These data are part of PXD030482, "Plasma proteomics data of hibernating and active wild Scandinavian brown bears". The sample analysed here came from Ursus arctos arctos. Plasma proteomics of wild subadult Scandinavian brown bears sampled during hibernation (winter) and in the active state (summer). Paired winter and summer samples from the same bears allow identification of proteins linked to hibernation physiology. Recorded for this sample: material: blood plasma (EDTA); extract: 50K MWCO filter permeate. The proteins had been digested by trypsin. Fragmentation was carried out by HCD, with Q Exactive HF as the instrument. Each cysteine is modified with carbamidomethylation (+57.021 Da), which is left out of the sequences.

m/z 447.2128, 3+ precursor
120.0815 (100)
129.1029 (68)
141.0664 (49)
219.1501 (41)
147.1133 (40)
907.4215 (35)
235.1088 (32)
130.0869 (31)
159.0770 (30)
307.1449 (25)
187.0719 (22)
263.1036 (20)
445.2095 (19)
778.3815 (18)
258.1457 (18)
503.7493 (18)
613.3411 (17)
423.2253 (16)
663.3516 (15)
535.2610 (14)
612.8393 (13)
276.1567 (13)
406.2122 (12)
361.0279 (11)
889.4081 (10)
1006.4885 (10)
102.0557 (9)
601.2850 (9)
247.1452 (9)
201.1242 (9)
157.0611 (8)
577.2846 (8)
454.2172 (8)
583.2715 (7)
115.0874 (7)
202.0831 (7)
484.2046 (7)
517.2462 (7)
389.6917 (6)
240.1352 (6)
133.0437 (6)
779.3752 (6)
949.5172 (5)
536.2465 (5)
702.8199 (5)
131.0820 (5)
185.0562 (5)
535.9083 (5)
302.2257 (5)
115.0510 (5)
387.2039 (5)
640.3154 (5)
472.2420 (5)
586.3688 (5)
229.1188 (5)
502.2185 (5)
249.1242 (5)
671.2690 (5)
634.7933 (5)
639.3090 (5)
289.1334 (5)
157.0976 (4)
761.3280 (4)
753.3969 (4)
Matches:
* ADFVEDKEVCK: secure
Modified residues: only the fixed ones
Elemental formula: C57H90N14O21S
Calculated mass: 1338.6126 Da
Error: +3.0 ppm
Bond coverage: 10 of 10
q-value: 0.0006
Cleavage: one end was not made by the enzyme
Ion assignments:
120.0815 (100) (F immonium)
129.1029 (68) (y(1)-H2O+)
141.0664 (49) (unassigned)
219.1501 (41) (internal FV-CO)
147.1133 (40) (y(1)+)
907.4215 (35) (y(7)+)
235.1088 (32) (internal DF-CO)
130.0869 (31) (y(1)-NH3+)
159.0770 (30) (a(2)+)
307.1449 (25) (y(2)+)
187.0719 (22) (b(2)+)
263.1036 (20) (internal DF)
445.2095 (19) (y(7)-H2O++)
778.3815 (18) (y(6)+)
258.1457 (18) (internal KE)
503.7493 (18) (y(8)++)
613.3411 (17) (unassigned)
423.2253 (16) (unassigned)
663.3516 (15) (y(5)+)
535.2610 (14) (y(4)+)
612.8393 (13) (unassigned)
276.1567 (13) (unassigned)
406.2122 (12) (y(3)+)
361.0279 (11) (unassigned)
889.4081 (10) (y(7)-H2O+)
1006.4885 (10) (y(8)+)
102.0557 (9) (E immonium)
601.2850 (9) (unassigned)
247.1452 (9) (internal FV)
201.1242 (9) (internal VE-CO)
157.0611 (8) (unassigned)
577.2846 (8) (y(9)++)
454.2172 (8) (y(7)++)
583.2715 (7) (unassigned)
115.0874 (7) (unassigned)
202.0831 (7) (unassigned)
484.2046 (7) (unassigned)
517.2462 (7) (b(9)++)
389.6917 (6) (y(6)++)
240.1352 (6) (internal KE-H2O)
133.0437 (6) (C(cam) immonium)
779.3752 (6) (unassigned)
949.5172 (5) (unassigned)
536.2465 (5) (unassigned)
702.8199 (5) (unassigned)
131.0820 (5) (unassigned)
185.0562 (5) (unassigned)
535.9083 (5) (unassigned)
302.2257 (5) (unassigned)
115.0510 (5) (unassigned)
387.2039 (5) (unassigned)
640.3154 (5) (unassigned)
472.2420 (5) (internal VEDK)
586.3688 (5) (unassigned)
229.1188 (5) (internal VE)
502.2185 (5) (internal EDKE)
249.1242 (5) (unassigned)
671.2690 (5) (unassigned)
634.7933 (5) (y(10)++)
639.3090 (5) (unassigned)
289.1334 (5) (y(2)-H2O+)
157.0976 (4) (unassigned)
761.3280 (4) (unassigned)
753.3969 (4) (unassigned)